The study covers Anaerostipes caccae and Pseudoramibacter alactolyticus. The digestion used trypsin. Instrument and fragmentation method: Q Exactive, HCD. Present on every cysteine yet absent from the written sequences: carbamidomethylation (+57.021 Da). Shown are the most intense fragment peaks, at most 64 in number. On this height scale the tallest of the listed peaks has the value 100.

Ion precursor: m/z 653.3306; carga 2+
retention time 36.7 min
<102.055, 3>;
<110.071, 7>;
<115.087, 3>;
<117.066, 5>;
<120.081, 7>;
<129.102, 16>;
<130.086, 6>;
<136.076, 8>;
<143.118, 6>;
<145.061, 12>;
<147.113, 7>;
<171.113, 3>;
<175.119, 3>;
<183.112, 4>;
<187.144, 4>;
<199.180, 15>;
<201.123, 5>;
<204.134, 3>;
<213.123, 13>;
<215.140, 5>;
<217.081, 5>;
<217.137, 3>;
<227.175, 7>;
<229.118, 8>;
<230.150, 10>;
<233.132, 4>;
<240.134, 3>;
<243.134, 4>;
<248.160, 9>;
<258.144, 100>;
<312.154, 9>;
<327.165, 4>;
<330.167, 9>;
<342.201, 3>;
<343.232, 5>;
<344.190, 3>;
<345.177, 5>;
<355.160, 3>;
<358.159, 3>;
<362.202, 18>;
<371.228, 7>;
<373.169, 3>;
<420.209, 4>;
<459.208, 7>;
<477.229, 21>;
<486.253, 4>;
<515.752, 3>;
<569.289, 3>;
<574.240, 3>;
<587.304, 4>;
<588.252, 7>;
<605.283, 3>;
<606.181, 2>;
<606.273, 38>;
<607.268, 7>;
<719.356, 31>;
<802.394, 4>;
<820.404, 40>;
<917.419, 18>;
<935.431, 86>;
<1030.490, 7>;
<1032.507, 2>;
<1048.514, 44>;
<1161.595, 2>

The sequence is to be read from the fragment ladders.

The precursor at m/z 653.3306, charge 2+, has a neutral mass of 1304.647 Da.

y ions, from the C-terminus, starting at water plus a proton (19.018):
y1 147.113: +128.095 = K
y2 248.160: +101.047 = T
y3 362.202: +114.042 = N
y4 477.229: +115.027 = D
y5 606.273: +129.044 = E
y6 719.356: +113.083 = L/I
y7 820.404: +101.048 = T
y8 935.431: +115.027 = D
y9 1048.514: +113.083 = L/I
y10 1161.595: +113.081 = L/I
Last y ion to MH+: 144.06 = a gap that could be G + S

For the b series, read from the N-terminus and start from a proton (1.007):
b2 145.061: +144.054 = a gap that could be G + S
b3 258.144: +113.083 = L/I
b4 371.228: +113.084 = L/I
b5 486.253: +115.025 = D
b6 587.304: +101.051 = T

That gives [144.054 Da]LLDTLEDNTK; these steps do not settle the rest. Read L as L or I.

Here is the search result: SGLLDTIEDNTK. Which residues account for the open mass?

144.054: SG, 144.053 by calculation
The whole peptide comes to 1304.646 Da, against 1304.647 measured.

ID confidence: very high
Assigned peaks: 102.055 (E immonium); 117.066 (a2); 129.102 (y1-H2O); 130.086 (y1-NH3); 143.118 (int GL-CO); 145.061 (b2); 147.113 (y1); 171.113 (int GL); 187.144 (int TI-CO); 199.180 (int LL-CO); 201.123 (int LD-CO); 215.140 (int TI); 217.081 (int DT); 227.175 (int LL); 229.118 (int LD); 230.150 (a3); 240.134 (b3-H2O); 243.134 (int IE); 248.160 (y2); 258.144 (b3); 312.154 (int LDT-H2O); 330.167 (int LDT); 342.201 (int LLD); 343.232 (a4); 344.190 (y3-H2O); 345.177 (y3-NH3); 358.159 (int IED); 362.202 (y3); 371.228 (b4); 459.208 (y8-H2O^2); 477.229 (y4); 486.253 (b5); 515.752 (y9-H2O^2); 569.289 (b6-H2O); 587.304 (b6); 606.273 (y5); 719.356 (y6); 802.394 (y7-H2O); 820.404 (y7); 917.419 (y8-H2O); 935.431 (y8); 1048.514 (y9); 1161.595 (y10)